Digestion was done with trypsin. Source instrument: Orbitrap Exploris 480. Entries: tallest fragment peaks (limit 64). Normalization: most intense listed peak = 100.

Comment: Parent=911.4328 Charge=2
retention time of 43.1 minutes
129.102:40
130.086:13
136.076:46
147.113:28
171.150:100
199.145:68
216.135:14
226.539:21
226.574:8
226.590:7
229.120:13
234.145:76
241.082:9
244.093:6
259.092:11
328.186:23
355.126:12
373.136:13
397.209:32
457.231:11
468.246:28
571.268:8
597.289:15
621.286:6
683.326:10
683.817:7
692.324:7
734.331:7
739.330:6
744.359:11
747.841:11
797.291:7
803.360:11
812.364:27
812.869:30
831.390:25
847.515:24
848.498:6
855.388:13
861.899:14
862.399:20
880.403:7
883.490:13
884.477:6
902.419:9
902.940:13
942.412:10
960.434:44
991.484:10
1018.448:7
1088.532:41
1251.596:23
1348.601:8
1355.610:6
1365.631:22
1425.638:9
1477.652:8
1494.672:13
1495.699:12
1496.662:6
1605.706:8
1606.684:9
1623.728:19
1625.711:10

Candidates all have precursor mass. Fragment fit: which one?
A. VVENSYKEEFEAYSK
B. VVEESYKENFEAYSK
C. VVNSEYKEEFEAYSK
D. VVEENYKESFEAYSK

Best fit: D
The counts of b and y ions that match are 15 for A, 17 for B, 12 for C and 24 for D.

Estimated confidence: 0.99
Labelled peaks:
m/z 147.113: y1 +K
m/z 234.145: y2 +S
m/z 397.209: y3 +Y
m/z 468.246: y4 +A
m/z 597.289: y5 +E
m/z 744.359: y6 +F
m/z 831.390: y7 +S
m/z 960.434: y8 +E
m/z 1088.532: y9 +K
m/z 1251.596: y10 +Y
m/z 1365.631: y11 +N
m/z 683.326: y11++
m/z 1494.672: y12 +E
m/z 747.841: y12++
m/z 1623.728: y13 +E
m/z 812.364: y13++
m/z 861.899: y14++ +V
m/z 199.145: b2 +VV
m/z 328.186: b3 +E
m/z 457.231: b4 +E
m/z 571.268: b5 +N
m/z 734.331: b6 +Y
m/z 991.484: b8 +KE
m/z 1425.638: b12
m/z 129.102: y1-H2O
m/z 130.086: y1-NH3
m/z 216.135: y2-H2O
m/z 942.412: y8-H2O
m/z 1348.601: y11-NH3
m/z 1477.652: y12-NH3
m/z 739.330: y12-NH3++
m/z 1605.706: y13-H2O
m/z 1606.684: y13-NH3
m/z 803.360: y13-H2O++
m/z 171.150: a2
m/z 902.419: precursor-H2O++
m/z 229.120: int(VE)
m/z 241.082: int(EE-H2O)
m/z 244.093: int(EN)
m/z 259.092: int(EE)
m/z 355.126: int(EEN-H2O)
m/z 373.136: int(EEN)
m/z 136.076: Imm-Y
m/z 812.869: y13++ M+1
m/z 862.399: y14++ M+1